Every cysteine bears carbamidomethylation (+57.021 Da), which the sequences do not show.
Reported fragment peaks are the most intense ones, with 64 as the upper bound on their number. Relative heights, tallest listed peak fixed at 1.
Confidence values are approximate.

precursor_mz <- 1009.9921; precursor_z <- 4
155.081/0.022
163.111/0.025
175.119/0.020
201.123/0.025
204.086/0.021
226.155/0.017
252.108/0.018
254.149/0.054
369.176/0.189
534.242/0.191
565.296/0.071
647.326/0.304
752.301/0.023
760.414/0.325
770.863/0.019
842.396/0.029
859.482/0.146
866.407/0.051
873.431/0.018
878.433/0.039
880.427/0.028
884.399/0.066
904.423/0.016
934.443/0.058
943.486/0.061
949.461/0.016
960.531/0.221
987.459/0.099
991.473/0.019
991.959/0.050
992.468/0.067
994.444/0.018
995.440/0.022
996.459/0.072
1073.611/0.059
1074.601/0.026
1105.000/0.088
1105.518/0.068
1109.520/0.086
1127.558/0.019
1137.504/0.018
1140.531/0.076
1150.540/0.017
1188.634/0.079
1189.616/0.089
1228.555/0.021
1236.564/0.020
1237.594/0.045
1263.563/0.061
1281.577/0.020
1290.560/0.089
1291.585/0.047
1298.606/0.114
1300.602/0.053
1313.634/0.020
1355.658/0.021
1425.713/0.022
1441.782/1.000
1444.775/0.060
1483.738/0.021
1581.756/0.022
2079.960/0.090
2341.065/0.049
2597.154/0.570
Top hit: NHKEEMQVLQCAAGGNVNVEMNAAPGVDLTVLLNNMR
Probability correct: 90%
PTMs: only the fixed ones | Theoretical neutral mass: 4035.9387 Da | Explained intensity: 62% | Bonds covered: 17 of 36 | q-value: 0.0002 | Protein: Keratin, type I cytoskeletal 25 (KRT25, Q7Z3Z0) | Taxon: Homo sapiens | Stretches of unproven order: N1-H2, K3-V8, C11-N16, V17-V19, M21-A23, P25-V27, N34-M36
Fragment ions:
155.081/0.022 int PG
163.111/0.025 unknown
175.119/0.020 y1
201.123/0.025 int TV
204.086/0.021 unknown
226.155/0.017 unknown
252.108/0.018 b2
254.149/0.054 int PGV
369.176/0.189 int PGVD
534.242/0.191 y4
565.296/0.071 unknown
647.326/0.304 y5
752.301/0.023 b6-17
760.414/0.325 y6
770.863/0.019 unknown
842.396/0.029 b23^3+
859.482/0.146 y7
866.407/0.051 unknown
873.431/0.018 unknown
878.433/0.039 unknown
880.427/0.028 unknown
884.399/0.066 b16^2+
904.423/0.016 unknown
934.443/0.058 unknown
943.486/0.061 y8-17
949.461/0.016 unknown
960.531/0.221 y8
987.459/0.099 unknown
991.473/0.019 unknown
991.959/0.050 unknown
992.468/0.067 unknown
994.444/0.018 unknown
995.440/0.022 unknown
996.459/0.072 b8
1073.611/0.059 y9
1074.601/0.026 unknown
1105.000/0.088 b20^2+
1105.518/0.068 unknown
1109.520/0.086 b9
1127.558/0.019 unknown
1137.504/0.018 unknown
1140.531/0.076 unknown
1150.540/0.017 unknown
1188.634/0.079 y10
1189.616/0.089 unknown
1228.555/0.021 unknown
1236.564/0.020 unknown
1237.594/0.045 b10
1263.563/0.061 unknown
1281.577/0.020 unknown
1290.560/0.089 unknown
1291.585/0.047 unknown
1298.606/0.114 b24^2+
1300.602/0.053 unknown
1313.634/0.020 unknown
1355.658/0.021 unknown
1425.713/0.022 unknown
1441.782/1.000 y13
1444.775/0.060 unknown
1483.738/0.021 unknown
1581.756/0.022 unknown
2079.960/0.090 b19
2341.065/0.049 unknown
2597.154/0.570 unknown

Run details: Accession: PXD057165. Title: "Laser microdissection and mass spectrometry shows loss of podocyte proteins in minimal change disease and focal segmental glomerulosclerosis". organism=Homo sapiens. Experimental condition: material: kidney glomeruli (laser-microdissected, FFPE biopsy); clinical group: minimal change disease. The digestion used trypsin. Instrument = Q Exactive.